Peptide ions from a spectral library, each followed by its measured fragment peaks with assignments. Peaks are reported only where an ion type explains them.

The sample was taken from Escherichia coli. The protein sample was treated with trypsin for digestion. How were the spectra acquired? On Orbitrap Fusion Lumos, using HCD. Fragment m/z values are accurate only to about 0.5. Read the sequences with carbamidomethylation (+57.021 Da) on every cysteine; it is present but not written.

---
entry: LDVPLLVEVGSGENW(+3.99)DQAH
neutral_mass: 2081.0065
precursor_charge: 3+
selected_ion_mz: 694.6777
peakList:
- [156.14, 59, "y(1)"]
- [201.16, 74, "a(2)"]
- [211.17, 91, "b(2)-H2O"]
- [227.18, 60, "y(2)"]
- [229.13, 100, "b(2)"]
- [300.26, 25, "a(3)"]
- [310.24, 24, "b(3)-H2O"]
- [328.21, 39, "b(3)"]
- [337.21, 26, "y(3)-H2O"]
- [355.20, 36, "y(3)"]
- [425.26, 46, "b(4)"]
- [453.19, 27, "y(4)-NH3"]
- [470.25, 52, "y(4)"]
- [538.30, 39, "b(5)"]
- [651.38, 56, "b(6)"]
- [652.39, 29, "b(6) 13C"]
- [660.28, 36, "y(5)"]
- [774.33, 36, "y(6)"]
- [960.32, 30, "y(8)"]
- [1104.38, 56, "y(10)"]
- [1105.43, 29, "y(10) 13C"]
Chance of being right: 90%